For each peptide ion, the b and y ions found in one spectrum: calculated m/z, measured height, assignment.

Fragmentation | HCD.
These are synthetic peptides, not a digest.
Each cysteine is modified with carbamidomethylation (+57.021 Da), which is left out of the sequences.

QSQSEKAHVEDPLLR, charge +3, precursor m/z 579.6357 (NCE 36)
[175.119:15](y1) [216.098:7](b2)
[249.674:2](y4(2+)) [288.203:4](y2)
[401.287:2](y3) [489.772:9](y8(2+))
[498.340:100](y4) [525.291:5](y9(2+))
[589.338:4](y10(2+)) [613.367:9](y5)
[653.859:2](y11(2+)) [697.375:7](y12(2+))
[742.409:21](y6) [804.921:4](y14(2+))
[841.478:20](y7) [896.422:4](b8)
[978.537:8](y8) [1049.574:6](y9)

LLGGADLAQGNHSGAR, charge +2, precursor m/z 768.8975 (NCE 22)
[303.178:5](y3) [390.210:6](y4)
[412.255:4](b5) [527.268:16](y5)
[563.273:4](y11(2+)) [627.303:9](y13(2+))
[640.366:9](b7) [655.813:100](y14(2+))
[698.333:23](y7) [711.404:6](b8)
[712.355:22](y15(2+)) [826.391:28](y8)
[897.429:25](y9) [1010.513:20](y10)
[1125.540:9](y11) [1310.620:6](y14)
[1362.676:9](b15)

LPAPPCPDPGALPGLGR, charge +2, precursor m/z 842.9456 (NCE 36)
[175.119:3](y1) [211.144:10](b2)
[232.140:1](y2) [282.181:3](b3)
[379.234:2](b4) [402.246:1](y4)
[419.251:3](y9(2+)) [499.299:13](y5)
[605.306:5](y12(2+)) [612.383:3](y6)
[636.317:1](b6) [653.832:5](y13(2+))
[702.359:55](y14(2+)) [740.441:1](y8)
[837.494:100](y9) [952.521:2](y10)
[1049.574:20](y11) [1209.604:5](y12)
[1306.657:14](y13) [1403.710:4](y14)
[1474.747:5](y15)

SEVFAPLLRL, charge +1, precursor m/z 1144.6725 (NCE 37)
[217.082:81](b2) [288.203:12](y2)
[316.150:100](b3) [401.287:7](y3)
[463.219:23](b4) [514.371:2](y4)
[534.256:14](b5) [611.424:20](y5)
[631.309:7](b6) [682.461:10](y6)
[744.393:4](b7) [829.529:5](y7)
[857.477:3](b8) [928.598:29](y8)
[1013.578:11](b9)

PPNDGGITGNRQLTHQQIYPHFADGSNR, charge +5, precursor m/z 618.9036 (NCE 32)
[175.119:10](y1) [383.678:7](y7(2+))
[424.183:10](b4) [433.215:73](y4)
[452.207:13](y8(2+)) [500.733:33](y9(2+))
[520.262:7](b15(3+)) [538.226:7](b6)
[540.265:7](b11(2+)) [548.242:80](y5)
[557.266:10](y14(3+)) [562.948:27](b16(3+))
[590.948:7](y15(3+)) [604.294:3](b12(2+))
[605.635:100](b17(3+)) [638.807:7](y11(2+))
[643.329:70](b18(3+)) [651.310:7](b7)
[660.836:10](b13(2+)) [697.684:57](b19(3+))
[711.360:27](b14(2+)) [730.035:10](b20(3+))
[766.348:87](y7) [775.721:20](b21(3+))
[779.890:33](b15(2+)) [780.384:37](y20(3+))
[814.067:7](y21(3+)) [843.919:10](b16(2+))
[889.776:7](y24(3+)) [903.407:10](y8)
[907.948:7](b17(2+)) [928.118:7](y25(3+))
[964.490:7](b18(2+)) [966.133:3](y26(3+))
[1000.460:23](y9) [1046.022:13](b19(2+))
[1163.523:7](y10)

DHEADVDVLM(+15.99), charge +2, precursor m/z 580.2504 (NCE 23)
[166.053:100](y1) [253.093:2](b2)
[279.137:60](y2) [378.206:5](y3)
[382.136:2](b3) [391.651:2](b7(2+))
[441.185:9](b8(2+)) [453.173:2](b4)
[493.233:6](y4) [497.727:6](b9(2+))
[568.200:3](b5) [667.268:12](b6)
[782.295:25](b7) [881.364:74](b8)
[994.448:70](b9)